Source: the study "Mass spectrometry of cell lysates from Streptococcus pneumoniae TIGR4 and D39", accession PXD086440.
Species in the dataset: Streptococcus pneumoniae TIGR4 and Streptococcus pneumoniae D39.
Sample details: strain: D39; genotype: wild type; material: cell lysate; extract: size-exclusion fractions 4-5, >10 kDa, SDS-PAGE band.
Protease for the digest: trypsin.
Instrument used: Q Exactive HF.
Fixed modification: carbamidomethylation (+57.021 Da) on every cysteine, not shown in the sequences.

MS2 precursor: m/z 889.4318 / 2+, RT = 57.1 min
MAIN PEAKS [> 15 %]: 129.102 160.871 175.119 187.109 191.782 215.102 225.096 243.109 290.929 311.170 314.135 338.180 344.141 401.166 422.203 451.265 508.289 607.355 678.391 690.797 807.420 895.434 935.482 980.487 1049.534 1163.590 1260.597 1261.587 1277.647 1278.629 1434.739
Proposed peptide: DVEGVNNNGAEAVGLYR at M+1 (very likely)
Share of listed intensity explained: 59%; Neutral mass: 1776.849 Da (M+1 peak)
Fragment ions: 175.119 is y1 | 187.109 is a2 | 215.102 is b2 | 243.109 is int. NGA | 338.180 is y2 | 344.141 is b3 | 401.166 is b4 | 451.265 is y3 | 508.289 is y4 | 607.355 is y5 | 678.391 is y6 | 935.482 is y9 | 1049.534 is y10 | 1163.590 is y11 | 1260.597 is y12-NH3